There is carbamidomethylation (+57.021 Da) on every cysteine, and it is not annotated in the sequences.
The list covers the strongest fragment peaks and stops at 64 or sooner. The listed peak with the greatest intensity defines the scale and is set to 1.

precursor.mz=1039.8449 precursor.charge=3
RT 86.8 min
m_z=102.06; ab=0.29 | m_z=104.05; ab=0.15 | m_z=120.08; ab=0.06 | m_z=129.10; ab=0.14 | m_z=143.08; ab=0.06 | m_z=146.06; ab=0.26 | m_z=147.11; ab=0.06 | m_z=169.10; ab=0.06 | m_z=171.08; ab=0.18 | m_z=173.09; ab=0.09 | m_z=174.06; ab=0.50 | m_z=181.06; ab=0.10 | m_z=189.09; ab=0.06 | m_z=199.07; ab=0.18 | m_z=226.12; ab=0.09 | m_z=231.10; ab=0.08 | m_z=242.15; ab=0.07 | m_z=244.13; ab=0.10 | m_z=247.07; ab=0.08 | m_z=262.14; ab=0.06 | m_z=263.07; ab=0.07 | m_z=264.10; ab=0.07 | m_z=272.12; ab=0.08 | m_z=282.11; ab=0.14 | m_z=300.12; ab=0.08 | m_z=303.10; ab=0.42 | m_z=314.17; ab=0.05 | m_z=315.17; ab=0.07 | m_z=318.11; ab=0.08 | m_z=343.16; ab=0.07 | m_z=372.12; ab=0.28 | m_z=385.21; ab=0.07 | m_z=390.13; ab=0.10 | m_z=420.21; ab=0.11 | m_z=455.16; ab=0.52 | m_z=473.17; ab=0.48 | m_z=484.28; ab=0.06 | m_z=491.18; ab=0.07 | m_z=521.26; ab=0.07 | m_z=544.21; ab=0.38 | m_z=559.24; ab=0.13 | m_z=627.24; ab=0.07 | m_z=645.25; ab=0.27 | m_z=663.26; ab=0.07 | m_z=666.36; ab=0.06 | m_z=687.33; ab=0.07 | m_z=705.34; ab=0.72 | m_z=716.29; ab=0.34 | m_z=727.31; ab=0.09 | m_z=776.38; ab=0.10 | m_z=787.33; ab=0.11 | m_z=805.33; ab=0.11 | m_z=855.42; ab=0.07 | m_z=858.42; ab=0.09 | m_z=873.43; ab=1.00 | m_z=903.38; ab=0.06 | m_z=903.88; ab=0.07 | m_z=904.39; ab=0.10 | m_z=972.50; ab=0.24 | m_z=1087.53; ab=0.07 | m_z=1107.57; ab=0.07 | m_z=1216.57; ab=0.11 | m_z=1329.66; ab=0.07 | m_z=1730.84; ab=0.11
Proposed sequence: (+42.01)-MESTATAAVAAELVSADKIEDVPAPSTSADK
Certainty: 0.99
PTMs: acetylation on the N-terminus
Calculated mass: 3116.5071 Da
Intensity explained: 79%
Cleavages seen: 19 of 30
Protein: Nuclear autoantigenic sperm protein (NASP, P49321)
Location: 3-33
Species: Homo sapiens
Fragment assignments: [(147.11, "y1"), (262.14, "y2"), (420.21, "y4"), (521.26, "y5"), (705.34, "y7"), (776.38, "y8"), (873.43, "y9"), (972.50, "y10"), (1087.53, "y11"), (1216.57, "y12"), (1329.66, "y13"), (1730.84, "y17"), (1107.57, "y22^2+"), (174.06, "b1"), (303.10, "b2"), (390.13, "b3"), (491.18, "b4"), (663.26, "b6"), (805.33, "b8"), (904.39, "b9"), (129.10, "y1-H2O"), (244.13, "y2-H2O"), (315.17, "y3-H2O"), (687.33, "y7-H2O"), (855.42, "y9-H2O"), (372.12, "b3-H2O"), (473.17, "b4-H2O"), (544.21, "b5-H2O"), (645.25, "b6-H2O"), (716.29, "b7-H2O"), (787.33, "b8-H2O"), (146.06, "a1"), (143.08, "internal-AA"), (169.10, "internal-PA"), (171.08, "internal-ST-H2O"), (173.09, "internal-TA"), (189.09, "internal-ST"), (242.15, "internal-AAV"), (272.12, "internal-AAE"), (314.17, "internal-AEL"), (385.21, "internal-AAEL"), (559.24, "internal-PSTSAD"), (102.06, "immonium E"), (104.05, "immonium M")]

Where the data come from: Organism of origin: Homo sapiens. Recorded for this sample: strain: SW480; material: cells; extract: cytoplasmic fraction; treatment: KP772; method: shotgun LC-MS/MS, Q Exactive. Fragmentation technique: HCD.